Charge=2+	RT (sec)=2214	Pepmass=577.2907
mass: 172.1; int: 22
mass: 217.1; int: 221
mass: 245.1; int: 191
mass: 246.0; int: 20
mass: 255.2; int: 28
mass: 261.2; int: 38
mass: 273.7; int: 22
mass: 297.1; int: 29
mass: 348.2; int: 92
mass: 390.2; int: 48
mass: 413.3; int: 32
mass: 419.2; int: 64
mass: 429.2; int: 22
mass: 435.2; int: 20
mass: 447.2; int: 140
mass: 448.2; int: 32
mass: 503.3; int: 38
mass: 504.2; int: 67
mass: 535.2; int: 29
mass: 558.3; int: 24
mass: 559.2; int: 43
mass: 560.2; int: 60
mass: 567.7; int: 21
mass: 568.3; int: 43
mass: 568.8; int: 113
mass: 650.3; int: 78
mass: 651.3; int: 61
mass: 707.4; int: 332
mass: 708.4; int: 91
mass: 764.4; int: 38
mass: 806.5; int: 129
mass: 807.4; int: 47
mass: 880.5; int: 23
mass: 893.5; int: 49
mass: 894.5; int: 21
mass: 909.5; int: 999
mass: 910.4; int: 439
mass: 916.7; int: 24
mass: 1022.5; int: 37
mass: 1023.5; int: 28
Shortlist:
  MICVGFLEGGK [99%]
Mods: none | Molecular formula: C51H84N12O14S2 | Monoisotopic mass: 1152.5671 Da | Bond coverage: 8 of 10 | Organism: Sus scrofa | Peptide ends: one end was not made by the enzyme | Residues whose order the peaks leave open: G9-K11
Ion assignments:
m/z 217.1: a2
m/z 245.1: b2
m/z 261.2: y3
m/z 348.2: b3
m/z 390.2: y4
m/z 419.2: a4
m/z 429.2: b4-H2O
m/z 447.2: b4
m/z 448.2: b4 isotope
m/z 503.3: y5
m/z 504.2: b5
m/z 568.3: prec-H2O++
m/z 650.3: y6
m/z 651.3: b6
m/z 707.4: y7
m/z 708.4: y7 isotope
m/z 764.4: b7
m/z 806.5: y8
m/z 807.4: y8 isotope
m/z 893.5: b8
m/z 894.5: b8 isotope
m/z 909.5: y9
m/z 910.4: y9 isotope
m/z 1022.5: y10
m/z 1023.5: y10 isotope

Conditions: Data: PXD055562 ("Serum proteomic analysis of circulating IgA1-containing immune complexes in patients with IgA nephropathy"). The sample under study is from Homo sapiens. Experimental condition: material: blood serum; extract: polymeric IgA1 fraction. The protein sample was treated with trypsin for digestion. The data come from LTQ Orbitrap Velos. Fragments were measured at unit resolution, so match them within 0.5 m/z.